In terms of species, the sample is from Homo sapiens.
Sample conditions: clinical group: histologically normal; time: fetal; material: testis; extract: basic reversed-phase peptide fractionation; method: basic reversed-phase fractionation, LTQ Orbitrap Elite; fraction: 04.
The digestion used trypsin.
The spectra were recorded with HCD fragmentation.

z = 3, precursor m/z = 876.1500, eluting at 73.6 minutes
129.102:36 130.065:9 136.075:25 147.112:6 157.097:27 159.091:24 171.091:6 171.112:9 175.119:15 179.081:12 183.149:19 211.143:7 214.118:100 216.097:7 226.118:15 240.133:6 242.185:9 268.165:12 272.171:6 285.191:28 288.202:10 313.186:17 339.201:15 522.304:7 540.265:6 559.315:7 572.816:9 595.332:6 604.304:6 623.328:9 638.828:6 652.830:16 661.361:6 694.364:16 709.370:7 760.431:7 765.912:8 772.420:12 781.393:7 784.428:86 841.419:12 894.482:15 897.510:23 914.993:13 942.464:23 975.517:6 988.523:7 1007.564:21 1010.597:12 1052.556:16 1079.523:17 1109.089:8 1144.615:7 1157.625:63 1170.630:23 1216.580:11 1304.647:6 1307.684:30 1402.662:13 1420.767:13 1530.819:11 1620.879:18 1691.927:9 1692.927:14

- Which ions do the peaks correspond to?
  a1 = 129.10, b1 = 157.10, internal-LG = 171.11, y1 = 175.12, internal-PL-28 = 183.15, internal-PL = 211.14, b2 = 214.12, internal-PQ = 226.12, internal-PLG = 268.17, y2 = 272.17, a3 = 285.19, b3 = 313.19, internal-LPQ = 339.20, y5 = 559.32, internal-PLGAFH = 623.33, y7 = 784.43, y8 = 897.51, y16^2 = 914.99, y17^2 = 988.52, y9 = 1010.60, y19^2 = 1052.56, y20^2 = 1109.09, y21^2 = 1157.63, y10 = 1170.63, y11 = 1307.68, y12 = 1420.77, y14 = 1620.88, y15 = 1691.93, y15+i = 1692.93

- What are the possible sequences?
  (carb)-LGVPLGAFHASLLHC(cam)LLPQLSSPR (prob. 99%)

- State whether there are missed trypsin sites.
  The peptide contains none.

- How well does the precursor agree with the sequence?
  Against the calculated m/z of 876.1477, the error is +2.6 ppm.

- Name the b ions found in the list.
  b1, b2 and b3.

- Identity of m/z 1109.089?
  m/z 1109.089 is labelled y20^2, which refers to the last 20 residues (LGAFHASLLHCLLPQLSSPR), charge 2+.